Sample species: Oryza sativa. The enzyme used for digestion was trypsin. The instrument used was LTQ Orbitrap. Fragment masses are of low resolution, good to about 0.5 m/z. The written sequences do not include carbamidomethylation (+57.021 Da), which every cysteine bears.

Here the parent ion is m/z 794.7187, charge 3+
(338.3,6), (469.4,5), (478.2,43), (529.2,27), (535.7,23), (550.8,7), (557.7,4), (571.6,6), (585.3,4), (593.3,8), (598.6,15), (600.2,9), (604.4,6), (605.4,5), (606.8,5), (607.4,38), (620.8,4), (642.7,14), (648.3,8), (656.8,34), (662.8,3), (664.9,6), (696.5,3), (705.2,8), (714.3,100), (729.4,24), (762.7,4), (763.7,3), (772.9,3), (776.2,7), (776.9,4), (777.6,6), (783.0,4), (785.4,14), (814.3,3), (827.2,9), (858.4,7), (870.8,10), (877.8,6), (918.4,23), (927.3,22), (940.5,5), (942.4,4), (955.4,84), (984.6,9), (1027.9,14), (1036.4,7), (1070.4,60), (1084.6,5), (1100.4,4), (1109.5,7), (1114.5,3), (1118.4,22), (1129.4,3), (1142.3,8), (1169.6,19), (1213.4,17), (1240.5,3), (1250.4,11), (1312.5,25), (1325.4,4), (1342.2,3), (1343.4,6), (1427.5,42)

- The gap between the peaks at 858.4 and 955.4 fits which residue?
  Subtraction gives 97.0, which matches the residue mass of proline (P) (97.1).

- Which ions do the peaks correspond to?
  529.2 (y5) | 729.4 (y7 +SL) | 858.4 (y8 +E) | 955.4 (y9 +P) | 478.2 (y9 2+) | 1070.4 (y10 +D) | 535.7 (y10 2+) | 1169.6 (y11 +V) | 585.3 (y11 2+) | 1240.5 (y12 +A) | 620.8 (y12 2+) | 984.6 (y18 2+) | 1027.9 (y19 2+ +S) | 1084.6 (y20 2+ +I) | 1213.4 (b11) | 607.4 (b11 2+) | 1312.5 (b12 +V) | 1427.5 (b13 +D) | 714.3 (b13 2+) | 762.7 (b14 2+ +P) | 827.2 (b15 2+ +E) | 870.8 (b16 2+ +S) | 927.3 (b17 2+ +L) | 1118.4 (b21 2+) | 918.4 (b17-H2O 2+) | 1114.5 (a10) | 598.6 (b11-NH3 2+ or b11-H2O 2+) | 656.8 (b12 2+ or y18 3+)

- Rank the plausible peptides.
  VDISAQNHNYAVDPESLPEGVK [secure]

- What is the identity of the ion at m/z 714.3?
  m/z 714.3 is identified as b13 2+, representing the first 13 residues (VDISAQNHNYAVD), charge 2+.